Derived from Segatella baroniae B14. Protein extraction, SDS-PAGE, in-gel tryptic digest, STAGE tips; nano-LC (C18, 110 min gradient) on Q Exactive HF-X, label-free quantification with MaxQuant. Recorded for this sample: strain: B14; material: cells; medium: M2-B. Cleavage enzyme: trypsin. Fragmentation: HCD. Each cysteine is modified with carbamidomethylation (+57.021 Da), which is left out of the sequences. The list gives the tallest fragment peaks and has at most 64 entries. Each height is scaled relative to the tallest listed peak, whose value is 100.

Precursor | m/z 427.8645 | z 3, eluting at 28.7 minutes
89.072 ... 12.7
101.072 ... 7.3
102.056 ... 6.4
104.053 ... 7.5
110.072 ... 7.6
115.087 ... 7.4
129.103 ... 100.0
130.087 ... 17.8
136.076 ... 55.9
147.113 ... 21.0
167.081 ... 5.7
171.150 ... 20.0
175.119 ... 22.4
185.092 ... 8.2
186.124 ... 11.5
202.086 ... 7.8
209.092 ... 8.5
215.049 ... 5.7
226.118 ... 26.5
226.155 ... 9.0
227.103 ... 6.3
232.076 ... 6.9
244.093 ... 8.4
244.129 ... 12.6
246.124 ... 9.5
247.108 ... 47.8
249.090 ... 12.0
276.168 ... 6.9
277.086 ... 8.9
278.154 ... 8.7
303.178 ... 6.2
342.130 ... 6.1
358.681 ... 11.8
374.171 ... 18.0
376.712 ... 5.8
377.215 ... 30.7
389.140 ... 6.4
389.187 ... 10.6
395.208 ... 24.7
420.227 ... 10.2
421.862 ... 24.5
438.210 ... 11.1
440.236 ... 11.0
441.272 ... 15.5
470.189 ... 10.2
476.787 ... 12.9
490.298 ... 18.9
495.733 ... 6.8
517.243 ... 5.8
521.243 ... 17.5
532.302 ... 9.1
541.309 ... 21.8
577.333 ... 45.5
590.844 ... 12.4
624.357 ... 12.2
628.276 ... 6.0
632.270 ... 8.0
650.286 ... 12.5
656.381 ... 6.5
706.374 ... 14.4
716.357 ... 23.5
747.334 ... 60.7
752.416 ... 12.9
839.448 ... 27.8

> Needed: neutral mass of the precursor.
The value is 1280.572 Da, the product of (m/z − 1.00728) and 3.

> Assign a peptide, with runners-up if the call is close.
* QYDKPEDQMK (confident)

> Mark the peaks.
| m/z | ion |
|---|---|
| 101.072 | a1 |
| 102.056 | immonium E |
| 104.053 | immonium M |
| 129.103 | y1-H2O |
| 130.087 | y1-NH3 |
| 136.076 | immonium Y |
| 147.113 | y1 |
| 278.154 | y2 |
| 342.130 | internal PED |
| 374.171 | y6^2 |
| 389.187 | y3-NH3 |
| 421.862 | precursor-H2O^3 |
| 470.189 | internal PEDQ |
| 495.733 | y8^2 |
| 517.243 | b4-H2O |
| 521.243 | y4 |
| 632.270 | y5-H2O |
| 650.286 | y5 |
| 747.334 | y6 |
Likely also present: M[+15.9949]ESITTR/2 at m/z 427.21, with y1 175.119, y2 276.168, b2 277.086, y3 377.215, y4 490.298, y5 577.333, y6 706.374